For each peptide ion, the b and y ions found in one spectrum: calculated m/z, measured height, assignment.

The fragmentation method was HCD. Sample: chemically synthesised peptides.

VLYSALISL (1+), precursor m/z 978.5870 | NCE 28
<peaks>
(213.160,99) <b2>
(219.134,34) <y2>
(332.218,27) <y3>
(376.223,78) <b3>
(445.302,17) <y4>
(463.255,65) <b4>
(534.292,600) <b5>
(647.376,999) <b6>
(760.460,206) <b7>
(766.435,15) <y7>
(847.492,48) <b8>
</peaks>

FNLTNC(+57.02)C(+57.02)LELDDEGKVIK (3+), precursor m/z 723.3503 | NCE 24
<peaks>
(147.113,238) <y1>
(260.197,88) <y2>
(262.119,568) <b2>
(375.203,132) <b3>
(452.243,63) <y8^2>
(508.785,117) <y9^2>
(709.863,73) <y12^2>
(789.879,216) <y13^2>
(846.900,586) <y14^2>
(897.424,995) <y15^2>
(903.478,155) <y8>
(953.966,999) <y16^2>
(1010.988,215) <y17^2>
(1016.562,100) <y9>
(1145.605,104) <y10>
</peaks>

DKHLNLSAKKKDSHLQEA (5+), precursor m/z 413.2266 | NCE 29
<peaks>
(191.098,87) <b3^2>
(244.129,376) <b2>
(304.661,234) <b5^2>
(361.203,139) <b6^2>
(381.188,291) <b3>
(404.719,129) <b7^2>
(421.923,109) <b11^3>
(460.265,64) <b12^3>
(494.272,695) <b4>
(534.962,960) <b14^3>
(561.313,117) <y15^3>
(572.657,999) <b15^3>
(608.315,165) <b5>
(615.343,296) <b16^3>
(721.399,74) <b6>
(801.939,87) <b14^2>
</peaks>

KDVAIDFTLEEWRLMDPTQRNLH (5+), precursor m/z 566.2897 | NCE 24
<peaks>
(156.077,339) <y1>
(244.129,38) <b2>
(321.676,30) <b6^2>
(343.198,50) <b3>
(414.235,316) <b4>
(433.236,708) <y7^2>
(445.735,106) <b8^2>
(490.749,35) <y8^2>
(522.937,75) <y12^3>
(527.319,237) <b5>
(535.275,37) <b13^3>
(556.269,31) <y9^2>
(565.951,529) <y13^3>
(608.965,721) <y14^3>
(642.346,551) <b6>
(646.660,999) <y15^3>
(680.342,826) <y16^3>
(724.359,60) <b12^2>
(729.365,323) <y17^3>
(767.708,225) <y18^3>
(789.414,158) <b7>
(848.423,41) <y13^2>
(890.462,86) <b8>
(891.455,43) <b22^3>
(912.944,49) <y14^2>
</peaks>

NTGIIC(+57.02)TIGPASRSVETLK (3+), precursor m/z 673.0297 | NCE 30
<peaks>
(147.113,145) <y1>
(216.098,679) <b2>
(260.197,83) <y2>
(273.119,326) <b3>
(361.245,102) <y3>
(386.203,162) <b4>
(490.287,39) <y4>
(499.287,15) <b5>
(544.309,88) <y10^2>
(572.820,250) <y11^2>
(629.362,188) <y12^2>
(676.388,12) <y6>
(679.886,280) <y13^2>
(759.901,826) <y14^2>
(816.443,999) <y15^2>
(872.985,118) <y16^2>
(901.496,534) <y17^2>
(919.521,31) <y8>
(952.019,12) <y18^2>
(1087.611,104) <y10>
(1144.632,222) <y11>
(1257.716,57) <y12>
(1358.764,50) <y13>
</peaks>

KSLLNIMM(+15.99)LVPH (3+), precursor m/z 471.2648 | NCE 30
<peaks>
(156.077,175) <y1>
(216.134,11) <b2>
(253.130,999) <y2>
(278.676,17) <b5^2>
(306.662,75) <y5^2>
(329.218,37) <b3>
(335.218,34) <b6^2>
(352.198,119) <y3>
(372.183,163) <y6^2>
(400.739,30) <b7^2>
(428.725,19) <y7^2>
(442.302,70) <b4>
(465.282,156) <y4>
(474.256,23) <b8^2>
(556.345,291) <b5>
(612.317,437) <y5>
(669.429,634) <b6>
(743.358,135) <y6>
(800.470,116) <b7>
(856.442,6) <y7>
(947.505,32) <b8>
(1060.589,9) <b9>
</peaks>

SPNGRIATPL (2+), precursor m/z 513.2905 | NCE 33
<peaks>
(132.102,40) <y1>
(185.092,49) <b2>
(229.155,999) <y2>
(330.202,54) <y3>
(348.693,22) <b7^2>
(399.217,11) <b8^2>
(469.775,46) <y9^2>
(512.258,61) <b5>
(625.342,22) <b6>
(696.379,125) <b7>
(727.446,60) <y7>
(797.426,535) <b8>
(841.489,168) <y8>
</peaks>

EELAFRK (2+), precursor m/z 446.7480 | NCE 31
<peaks>
(147.113,302) <y1>
(259.092,380) <b2>
(261.163,115) <y4^2>
(303.214,134) <y2>
(317.705,300) <y5^2>
(372.177,50) <b3>
(382.227,105) <y6^2>
(450.282,573) <y3>
(521.319,999) <y4>
(634.404,786) <y5>
(746.383,88) <b6>
</peaks>